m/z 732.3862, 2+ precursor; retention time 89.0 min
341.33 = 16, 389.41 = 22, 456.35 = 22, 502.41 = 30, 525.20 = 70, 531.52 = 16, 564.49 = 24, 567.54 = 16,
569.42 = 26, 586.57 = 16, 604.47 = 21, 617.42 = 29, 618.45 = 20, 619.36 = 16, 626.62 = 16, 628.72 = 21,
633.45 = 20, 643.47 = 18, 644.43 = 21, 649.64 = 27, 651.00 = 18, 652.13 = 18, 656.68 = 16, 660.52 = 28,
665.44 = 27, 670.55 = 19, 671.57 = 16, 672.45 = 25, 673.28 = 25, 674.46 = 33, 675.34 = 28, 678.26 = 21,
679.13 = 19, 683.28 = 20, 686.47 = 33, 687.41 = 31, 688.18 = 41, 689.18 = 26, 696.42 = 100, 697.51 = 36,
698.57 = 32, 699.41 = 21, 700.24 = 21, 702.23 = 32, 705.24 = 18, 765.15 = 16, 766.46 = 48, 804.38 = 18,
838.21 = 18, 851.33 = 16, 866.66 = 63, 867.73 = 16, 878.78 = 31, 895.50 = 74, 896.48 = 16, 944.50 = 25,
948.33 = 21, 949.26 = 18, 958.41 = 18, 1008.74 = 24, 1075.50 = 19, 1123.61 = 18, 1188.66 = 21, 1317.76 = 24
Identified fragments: 389.41 [y3], 502.41 [y4], 665.44 [y5], 766.46 [y6], 895.50 [y7], 1008.74 [y8], 1123.61 [y9], 626.62 [y11(2+)], 341.33 [b4], 456.35 [b5], 569.42 [b6], 1075.50 [b10], 1188.66 [b11], 1317.76 [b12], 944.50 [b9-18], 896.48 [y7 M+1]
Suggested sequence: [+27.9949]-LAGADIETYLLEK
Match confidence: fairly confident, 90%
PTMs: formylation on the N-terminus
Formula: C66H106N14O23
Bonds covered: 10 of 12
Neutral mass: 1462.758 Da

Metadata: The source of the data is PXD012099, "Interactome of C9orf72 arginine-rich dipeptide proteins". The sample material stems from Drosophila melanogaster. Sample conditions: material: brain (adult neurons); genotype: elavGS-driven polyPR (90-100 repeats) with GSTAP tag; treatment: bait: polyPR; extract: tandem affinity purification (GSTAP). enzyme=trypsin. Note that the data were acquired on LTQ Orbitrap Velos with CID fragmentation. Fragments were measured at unit resolution, so match them within 0.5 m/z.